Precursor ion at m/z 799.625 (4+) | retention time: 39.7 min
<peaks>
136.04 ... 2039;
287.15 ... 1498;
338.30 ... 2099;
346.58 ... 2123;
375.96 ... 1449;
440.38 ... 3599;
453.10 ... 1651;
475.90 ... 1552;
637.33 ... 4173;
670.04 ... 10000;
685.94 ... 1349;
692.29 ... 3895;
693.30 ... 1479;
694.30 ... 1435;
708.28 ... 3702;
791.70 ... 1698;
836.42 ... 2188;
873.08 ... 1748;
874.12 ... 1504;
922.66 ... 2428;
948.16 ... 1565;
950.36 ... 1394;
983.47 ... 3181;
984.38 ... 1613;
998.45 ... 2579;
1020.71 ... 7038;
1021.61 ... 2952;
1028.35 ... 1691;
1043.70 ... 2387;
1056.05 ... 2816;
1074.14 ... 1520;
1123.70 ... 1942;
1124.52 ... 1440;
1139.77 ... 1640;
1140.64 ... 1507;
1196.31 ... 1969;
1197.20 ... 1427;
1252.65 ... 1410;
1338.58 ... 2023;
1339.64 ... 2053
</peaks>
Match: RHQEAQEAC[Carbamidomethyl]SSQGLILHGSGMLLPC[Carbamidomethyl]GSDR[Deamidated], very weak
Annotation: 692.29 -> y6; 346.58 -> y6++; 1043.70 -> y20++; 1123.70 -> y21++; 375.96 -> b6++; 440.38 -> b7++; 950.36 -> b8; 475.90 -> b8++; 1074.14 -> b20++; 1139.77 -> b21++; 1196.31 -> b22++; 1252.65 -> b23++; 693.30 -> y6 isotope

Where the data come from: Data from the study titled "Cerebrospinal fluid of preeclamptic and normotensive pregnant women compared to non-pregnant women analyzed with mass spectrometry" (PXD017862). The sample material stems from Homo sapiens. Sample conditions: material: cerebrospinal fluid; clinical group: non-pregnant. Protease used: trypsin. Spectra were acquired by HCD fragmentation; the instrument was Orbitrap Fusion Lumos. Fragment masses are of low resolution, good to about 0.5 m/z.